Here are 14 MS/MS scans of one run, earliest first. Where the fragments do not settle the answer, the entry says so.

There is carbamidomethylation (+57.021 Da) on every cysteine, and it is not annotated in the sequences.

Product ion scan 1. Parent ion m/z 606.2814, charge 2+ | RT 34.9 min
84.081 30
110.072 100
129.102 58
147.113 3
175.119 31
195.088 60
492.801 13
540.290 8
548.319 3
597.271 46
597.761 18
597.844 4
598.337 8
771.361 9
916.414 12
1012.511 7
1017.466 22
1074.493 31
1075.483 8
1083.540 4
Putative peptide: HGTFNDVHER 0.95
Precursor mass error: +0.3 ppm | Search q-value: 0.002
Peak annotations:
- 175.119: y1
- 540.290: y4
- 916.414: y7
- 1017.466: y8
- 1074.493: y9
- 195.088: b2
- 597.271: parent-H2O²⁺
- 597.761: parent-NH3²⁺
- 110.072: immonium H

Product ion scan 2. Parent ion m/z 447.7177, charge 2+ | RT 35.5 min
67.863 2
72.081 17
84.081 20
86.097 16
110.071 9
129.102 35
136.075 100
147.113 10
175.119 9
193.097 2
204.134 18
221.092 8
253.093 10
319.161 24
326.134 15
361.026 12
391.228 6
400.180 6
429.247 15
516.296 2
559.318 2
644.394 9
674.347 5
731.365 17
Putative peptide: YGDGAVNAK 0.85; or none of these 0.15
Precursor mass error: -3.9 ppm | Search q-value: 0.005
Peak annotations:
- 147.113: y1
- 559.318: y6
- 674.347: y7
- 731.365: y8
- 221.092: b2
- 129.102: y1-H2O
- 193.097: a2
- 72.081: immonium V
- 84.081: immonium K-NH3
- 136.075: immonium Y

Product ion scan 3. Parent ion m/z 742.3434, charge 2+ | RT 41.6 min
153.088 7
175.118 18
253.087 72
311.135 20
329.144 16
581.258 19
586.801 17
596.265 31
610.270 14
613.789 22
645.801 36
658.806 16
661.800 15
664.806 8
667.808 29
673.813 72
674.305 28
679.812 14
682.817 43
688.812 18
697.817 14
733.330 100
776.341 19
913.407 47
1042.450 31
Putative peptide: EQALEHAEQGTDR 0.95
Precursor mass error: +1.6 ppm | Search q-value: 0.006
Peak annotations:
- 175.118: y1
- 913.407: y8
- 1042.450: y9
- 613.789: y11²⁺
- 329.144: b3
- 311.135: b3-H2O
- 733.330: parent-H2O²⁺

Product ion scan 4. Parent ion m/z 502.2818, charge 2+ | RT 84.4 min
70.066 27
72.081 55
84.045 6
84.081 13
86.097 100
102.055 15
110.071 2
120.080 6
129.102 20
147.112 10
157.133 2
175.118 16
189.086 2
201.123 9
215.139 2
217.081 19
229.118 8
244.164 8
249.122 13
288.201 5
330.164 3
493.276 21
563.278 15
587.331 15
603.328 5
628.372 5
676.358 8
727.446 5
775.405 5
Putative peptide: EFVDRLPK 0.35; or TLLLDCLR 0.20; or none of these 0.45
Peak annotations under the best match:
- 147.112: y1
- 244.164: y2
- 628.372: y5
- 727.446: y6
- 129.102: y1-H2O
- 102.055: a1
- 249.122: a2
- 493.276: parent-H2O²⁺
- 70.066: immonium P
- 72.081: immonium V
- 84.045: immonium E-H2O
- 84.081: immonium K-NH3
- 86.097: immonium L/I
- 120.080: immonium F

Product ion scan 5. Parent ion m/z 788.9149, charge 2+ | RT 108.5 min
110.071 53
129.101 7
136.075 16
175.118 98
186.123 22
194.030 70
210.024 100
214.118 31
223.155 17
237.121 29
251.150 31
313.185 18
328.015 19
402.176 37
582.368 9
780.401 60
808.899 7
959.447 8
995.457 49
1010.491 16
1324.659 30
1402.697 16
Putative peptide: NVVIRPLAYCSER 0.85; or none of these 0.15
Precursor mass error: -2.5 ppm | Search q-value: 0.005
Peak annotations:
- 175.118: y1
- 995.457: y8
- 214.118: b2
- 313.185: b3
- 582.368: b5
- 1402.697: b12
- 186.123: a2
- 780.401: parent-NH3²⁺
- 136.075: immonium Y

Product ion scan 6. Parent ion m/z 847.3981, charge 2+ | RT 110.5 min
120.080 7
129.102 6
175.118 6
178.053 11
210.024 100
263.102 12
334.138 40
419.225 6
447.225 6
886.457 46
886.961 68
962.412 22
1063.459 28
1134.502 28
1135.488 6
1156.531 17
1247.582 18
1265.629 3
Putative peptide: GEFLSDTDRLGCAPR 0.60; or none of these 0.40
Peak annotations:
- 175.118: y1
- 1247.582: y11
- 334.138: b3
- 447.225: b4
- 120.080: immonium F

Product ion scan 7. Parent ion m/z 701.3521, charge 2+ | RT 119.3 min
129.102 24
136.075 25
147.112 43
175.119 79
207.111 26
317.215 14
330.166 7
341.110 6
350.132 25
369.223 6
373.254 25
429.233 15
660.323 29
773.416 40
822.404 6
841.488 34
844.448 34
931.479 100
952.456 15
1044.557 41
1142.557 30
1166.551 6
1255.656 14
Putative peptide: GNGELSAIQEVER 0.98
Precursor mass error: +0.1 ppm | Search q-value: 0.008
Peak annotations:
- 175.119: y1
- 660.323: y5
- 773.416: y6
- 844.448: y7
- 931.479: y8
- 1044.557: y9
- 341.110: b4-NH3
- 330.166: ELS internal

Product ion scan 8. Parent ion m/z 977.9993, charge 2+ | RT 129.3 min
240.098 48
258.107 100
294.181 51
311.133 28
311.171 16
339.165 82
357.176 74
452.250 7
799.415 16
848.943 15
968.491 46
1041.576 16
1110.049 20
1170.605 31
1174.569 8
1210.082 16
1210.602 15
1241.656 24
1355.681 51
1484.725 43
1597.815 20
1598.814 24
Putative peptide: none found

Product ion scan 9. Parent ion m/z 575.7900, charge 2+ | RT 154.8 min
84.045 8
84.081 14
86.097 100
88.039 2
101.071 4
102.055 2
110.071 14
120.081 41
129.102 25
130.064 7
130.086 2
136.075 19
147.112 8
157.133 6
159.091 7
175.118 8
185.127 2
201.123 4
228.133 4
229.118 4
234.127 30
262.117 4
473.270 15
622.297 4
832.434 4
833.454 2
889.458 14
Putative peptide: NFGPIMAMAAK 0.85; or none of these 0.15
Precursor mass error: -1.8 ppm | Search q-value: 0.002
Peak annotations:
- 147.112: y1
- 622.297: y6
- 832.434: y8
- 889.458: y9
- 262.117: b2
- 129.102: y1-H2O
- 130.086: y1-NH3
- 201.123: y2-NH3
- 84.081: immonium K-NH3
- 86.097: immonium L/I
- 120.081: immonium F

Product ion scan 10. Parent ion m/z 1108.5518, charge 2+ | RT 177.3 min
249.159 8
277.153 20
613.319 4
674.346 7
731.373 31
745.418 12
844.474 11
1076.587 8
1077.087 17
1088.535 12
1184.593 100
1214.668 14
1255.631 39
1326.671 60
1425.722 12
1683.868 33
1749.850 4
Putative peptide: LYVGDDQVAAPDQLGPMLDAK 0.90
Precursor mass error: +2.7 ppm | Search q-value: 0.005
Peak annotations:
- 674.346: y6
- 731.373: y7
- 1184.593: y11
- 1255.631: y12
- 1326.671: y13
- 1425.722: y14
- 277.153: b2
- 249.159: a2

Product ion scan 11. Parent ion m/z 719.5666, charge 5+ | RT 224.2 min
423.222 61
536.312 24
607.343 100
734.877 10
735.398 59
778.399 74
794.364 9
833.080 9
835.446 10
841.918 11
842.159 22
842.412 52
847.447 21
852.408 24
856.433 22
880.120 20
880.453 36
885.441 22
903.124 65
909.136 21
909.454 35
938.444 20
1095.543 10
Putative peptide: no confident match

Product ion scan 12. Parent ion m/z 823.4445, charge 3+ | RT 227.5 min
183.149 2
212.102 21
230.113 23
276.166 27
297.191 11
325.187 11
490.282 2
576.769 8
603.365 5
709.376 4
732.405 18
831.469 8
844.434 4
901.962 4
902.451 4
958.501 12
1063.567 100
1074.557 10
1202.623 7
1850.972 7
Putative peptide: GATIPILDLSMATGLRPLQEDTR 0.90
Precursor mass error: +0.5 ppm | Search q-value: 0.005
Peak annotations:
- 276.166: y2
- 844.434: y15²⁺
- 901.962: y16²⁺
- 958.501: y17²⁺
- 1063.567: y19²⁺
- 230.113: b3
- 212.102: b3-H2O
- 325.187: b4-H2O

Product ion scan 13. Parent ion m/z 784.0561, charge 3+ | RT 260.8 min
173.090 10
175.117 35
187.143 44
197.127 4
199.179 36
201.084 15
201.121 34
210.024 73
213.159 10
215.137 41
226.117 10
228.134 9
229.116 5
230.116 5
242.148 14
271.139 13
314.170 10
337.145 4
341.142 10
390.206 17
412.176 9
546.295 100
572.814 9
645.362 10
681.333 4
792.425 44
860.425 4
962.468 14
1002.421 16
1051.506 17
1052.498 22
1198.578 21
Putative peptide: no peptide assigned

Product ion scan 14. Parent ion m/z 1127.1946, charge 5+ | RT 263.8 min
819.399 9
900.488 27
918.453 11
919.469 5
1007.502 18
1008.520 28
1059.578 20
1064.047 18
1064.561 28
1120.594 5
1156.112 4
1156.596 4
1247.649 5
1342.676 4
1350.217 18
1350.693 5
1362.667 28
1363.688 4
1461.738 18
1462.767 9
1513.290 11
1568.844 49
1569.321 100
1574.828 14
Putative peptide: no peptide assigned

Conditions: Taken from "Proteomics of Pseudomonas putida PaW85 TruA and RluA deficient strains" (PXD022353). The sample comes from Pseudomonas putida KT2440. Recorded for this sample: strain: PaW85 (KT2440 isogenic); material: whole cells; genotype: rluA deletion; medium: M9 glucose + casamino acids; time: mid-log phase. Cleavage enzyme: trypsin. Acquisition instrument: LTQ Orbitrap XL.